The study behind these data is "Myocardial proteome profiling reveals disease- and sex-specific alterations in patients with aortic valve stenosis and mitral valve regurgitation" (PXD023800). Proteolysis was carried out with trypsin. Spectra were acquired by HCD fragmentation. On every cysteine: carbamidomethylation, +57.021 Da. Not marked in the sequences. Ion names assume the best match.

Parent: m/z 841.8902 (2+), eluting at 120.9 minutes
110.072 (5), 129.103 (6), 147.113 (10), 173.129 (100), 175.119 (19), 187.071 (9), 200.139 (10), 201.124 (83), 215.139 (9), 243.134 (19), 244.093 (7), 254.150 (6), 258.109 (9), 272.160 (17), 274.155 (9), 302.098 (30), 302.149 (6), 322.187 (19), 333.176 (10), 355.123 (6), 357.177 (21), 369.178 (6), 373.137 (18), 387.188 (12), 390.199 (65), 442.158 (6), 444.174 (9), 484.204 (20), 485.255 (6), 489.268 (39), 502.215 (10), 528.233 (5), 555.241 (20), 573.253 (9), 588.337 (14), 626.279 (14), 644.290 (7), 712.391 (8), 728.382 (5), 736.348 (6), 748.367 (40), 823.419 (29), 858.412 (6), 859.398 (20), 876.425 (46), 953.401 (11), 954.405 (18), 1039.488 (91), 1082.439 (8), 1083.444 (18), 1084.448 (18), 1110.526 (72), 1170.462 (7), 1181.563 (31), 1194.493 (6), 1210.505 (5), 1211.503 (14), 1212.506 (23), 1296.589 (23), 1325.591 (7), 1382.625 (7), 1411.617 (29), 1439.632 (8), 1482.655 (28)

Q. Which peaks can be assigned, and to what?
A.
147.11 → y1
333.18 → y3
390.20 → y4
489.27 → y5
588.34 → y6
748.37 → y7
876.43 → y8
1039.49 → y9
1110.53 → y10
1181.56 → y11
1296.59 → y12
1411.62 → y13
1482.66 → y14
201.12 → b2
272.16 → b3
387.19 → b4
502.22 → b5
573.25 → b6
644.29 → b7
129.10 → y1-H2O
858.41 → y8-H2O
859.40 → y8-NH3
254.15 → b3-H2O
369.18 → b4-H2O
484.20 → b5-H2O
555.24 → b6-H2O
626.28 → b7-H2O
173.13 → a2
187.07 → int. AD
244.09 → int. GGE
258.11 → int. DAA
302.10 → int. ADD
373.14 → int. ADDA

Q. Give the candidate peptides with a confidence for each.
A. SLADDAAYQCVVGGEK
Confidence in the match: near certain

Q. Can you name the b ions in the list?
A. b2, b3, b4, b5, b6 and b7.

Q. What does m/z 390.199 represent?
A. m/z: 390.199 | Ion: y4 | Description: the last 4 residues (GGEK), charge 1+